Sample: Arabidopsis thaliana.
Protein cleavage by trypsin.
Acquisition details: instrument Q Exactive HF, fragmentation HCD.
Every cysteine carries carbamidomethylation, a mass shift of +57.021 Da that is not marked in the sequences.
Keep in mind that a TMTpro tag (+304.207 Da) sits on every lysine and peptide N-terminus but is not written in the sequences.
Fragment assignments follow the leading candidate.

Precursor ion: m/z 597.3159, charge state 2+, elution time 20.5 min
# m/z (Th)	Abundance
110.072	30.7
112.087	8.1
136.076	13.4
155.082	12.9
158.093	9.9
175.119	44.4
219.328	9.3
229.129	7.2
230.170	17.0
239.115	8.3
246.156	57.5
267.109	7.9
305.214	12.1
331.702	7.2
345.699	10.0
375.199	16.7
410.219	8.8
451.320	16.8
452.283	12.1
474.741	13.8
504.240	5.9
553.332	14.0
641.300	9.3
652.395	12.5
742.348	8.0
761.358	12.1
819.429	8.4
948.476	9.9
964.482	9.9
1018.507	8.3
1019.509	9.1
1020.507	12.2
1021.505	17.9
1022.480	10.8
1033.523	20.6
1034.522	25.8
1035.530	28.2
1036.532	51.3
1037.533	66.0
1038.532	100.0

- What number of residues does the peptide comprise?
  Number of residues: 7.

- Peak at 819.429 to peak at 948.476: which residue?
  The observed gap, 129.047, agrees with the residue mass of glutamate (E), 129.043.

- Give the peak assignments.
  175.12 [y1] | 246.16 [y2] | 375.20 [y3] | 504.24 [y4] | 641.30 [y5] | 742.35 [y6] | 452.28 [b1] | 553.33 [b2] | 819.43 [b4] | 410.22 [b4++] | 948.48 [b5] | 474.74 [b5++] | 1019.51 [b6] | 158.09 [y1-NH3] | 229.13 [y2-NH3] | 110.07 [imm. H] | 112.09 [imm. R-NH3] | 305.21 [tag ion]

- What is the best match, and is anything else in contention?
  FTHEEAR
Estimated confidence: very high

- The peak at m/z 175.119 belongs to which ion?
  The signal at m/z 175.119 corresponds to y1, namely the last residue (R), charge 1+.

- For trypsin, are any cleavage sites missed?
  It has none.

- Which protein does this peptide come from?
  Pre-mRNA-processing-splicing factor 8A (PRP8A, Q9SSD2), residues 1124 to 1130; number of other genes with the same peptide: 7.

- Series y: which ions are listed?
  y1, y2, y3, y4, y5 and y6.